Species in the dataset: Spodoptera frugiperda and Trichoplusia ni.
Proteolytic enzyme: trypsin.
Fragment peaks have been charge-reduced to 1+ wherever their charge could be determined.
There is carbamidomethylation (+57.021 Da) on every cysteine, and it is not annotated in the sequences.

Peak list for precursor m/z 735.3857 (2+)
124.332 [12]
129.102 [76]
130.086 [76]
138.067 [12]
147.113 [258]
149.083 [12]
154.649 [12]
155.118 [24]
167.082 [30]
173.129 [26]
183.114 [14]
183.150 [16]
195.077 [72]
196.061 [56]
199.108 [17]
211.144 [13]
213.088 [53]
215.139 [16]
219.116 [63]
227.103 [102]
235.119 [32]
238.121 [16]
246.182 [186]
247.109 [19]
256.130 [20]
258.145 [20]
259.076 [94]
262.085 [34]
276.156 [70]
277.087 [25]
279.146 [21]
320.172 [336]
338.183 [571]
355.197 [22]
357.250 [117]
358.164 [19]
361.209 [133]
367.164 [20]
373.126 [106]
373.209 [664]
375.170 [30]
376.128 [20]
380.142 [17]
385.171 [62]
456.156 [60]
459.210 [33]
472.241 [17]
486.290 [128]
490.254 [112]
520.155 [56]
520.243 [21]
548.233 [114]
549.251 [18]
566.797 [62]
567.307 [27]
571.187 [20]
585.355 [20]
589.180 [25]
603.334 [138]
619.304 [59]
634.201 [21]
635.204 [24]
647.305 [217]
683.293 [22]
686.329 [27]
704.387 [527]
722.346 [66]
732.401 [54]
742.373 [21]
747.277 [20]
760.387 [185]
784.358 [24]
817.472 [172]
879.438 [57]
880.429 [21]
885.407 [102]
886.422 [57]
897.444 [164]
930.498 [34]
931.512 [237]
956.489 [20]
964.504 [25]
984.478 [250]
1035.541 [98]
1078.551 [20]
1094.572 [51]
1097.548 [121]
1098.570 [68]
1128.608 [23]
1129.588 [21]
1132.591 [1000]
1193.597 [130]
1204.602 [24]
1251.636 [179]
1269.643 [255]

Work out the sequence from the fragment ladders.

The precursor at m/z 735.3857, charge 2+, has a neutral mass of 1468.757 Da.

The y-ion series, read from the C-terminus, with a start of 19.018 (water plus a proton):
y1 147.113: +128.095 = K
y2 276.156: +129.043 = E
y3 373.209: +97.053 = P
y4 486.290: +113.081 = L/I
y5 585.355: +99.065 = V
y 964.504: +379.149 = unidentified residues
y 1035.541: +71.037 = A
y 1132.591: +97.050 = P
y 1269.643: +137.052 = H
Spacing between the final y ion and MH+: 200.12 = possibly L/I + S, or T + V (order not shown)

b fragments, read from the N-terminus, starting with one proton (1.007):
b 338.183: +337.176 = unidentified residues
b 722.346: +384.163 = unidentified residues
b 885.407: +163.061 = Y
b 984.478: +99.071 = V
b 1097.548: +113.070 = L/I
Gap from the last b ion to MH+ - H2O: 354.21 = unidentified residues

b 722.346 plus y 964.504 differs from the neutral mass plus two protons by 216.08 = possibly D + T, or E + S (order not shown)

What the steps support is <gap 200.12>HPA<gap 216.08>YVLPEK; they leave the rest open. Any L could be I.

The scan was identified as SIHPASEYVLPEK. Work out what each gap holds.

200.12: SI, 200.116 by calculation
216.08: SE, 216.075 by calculation
Peptide mass: 1468.756 Da (calculated).

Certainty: 0.99
Peak labels:
- y1-H2O, 129.102
- y1-NH3, 130.086
- y1, 147.113
- a2, 173.129
- b2-H2O, 183.114
- internal-LP-CO, 183.150
- internal-PE-CO, 199.108
- internal-LP, 211.144
- internal-PE, 227.103
- internal-HP, 235.119
- internal-PAS-H2O, 238.121
- internal-PAS, 256.130
- y2-H2O, 258.145
- y2, 276.156
- b3-H2O, 320.172
- b3, 338.183
- y3-H2O, 355.197
- y3, 373.209
- internal-SEY, 380.142
- internal-PASE, 385.171
- y4, 486.290
- internal-PASEY, 548.233
- y10²⁺, 566.797
- y5, 585.355
- internal-PASEYV, 647.305
- b7, 722.346
- b8, 885.407
- a9, 956.489
- y8, 964.504
- b9, 984.478
- y9, 1035.541
- b10, 1097.548
- y10, 1132.591
- y11-H2O, 1251.636
- y11, 1269.643